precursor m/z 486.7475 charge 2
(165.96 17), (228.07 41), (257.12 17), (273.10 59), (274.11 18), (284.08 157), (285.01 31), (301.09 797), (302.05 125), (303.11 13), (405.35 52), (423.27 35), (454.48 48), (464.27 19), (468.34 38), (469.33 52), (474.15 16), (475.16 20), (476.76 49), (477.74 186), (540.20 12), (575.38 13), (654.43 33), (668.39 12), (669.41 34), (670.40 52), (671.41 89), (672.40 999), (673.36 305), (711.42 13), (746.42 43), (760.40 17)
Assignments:
  672.40 y6
  405.35 y7^2 +H
  301.09 b2 +YH
  654.43 y6-H2O
  284.08 b2-NH3
  273.10 a2
  477.74 precursor-H2O^2
  673.36 y6+i
Putative peptide: YHPGYFGK[Label:2H(4)]
Conf.: firm
Other contenders: -
Modified residues: a SILAC label on K8
Theoretical neutral mass: 971.4803 Da
Share of listed intensity explained: 76%
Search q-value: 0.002
Protein's organism: Homo sapiens
Precursor neutral mass: 971.480 Da

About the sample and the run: The analysed material came from Homo sapiens. Experimental condition: strain: Flp-In T-REx 293; material: cells; time: 3 h induction. Proteins were cut into peptides with trypsin. Instrument = LTQ Orbitrap Elite. MS2 resolution: low (0.5 m/z tolerance).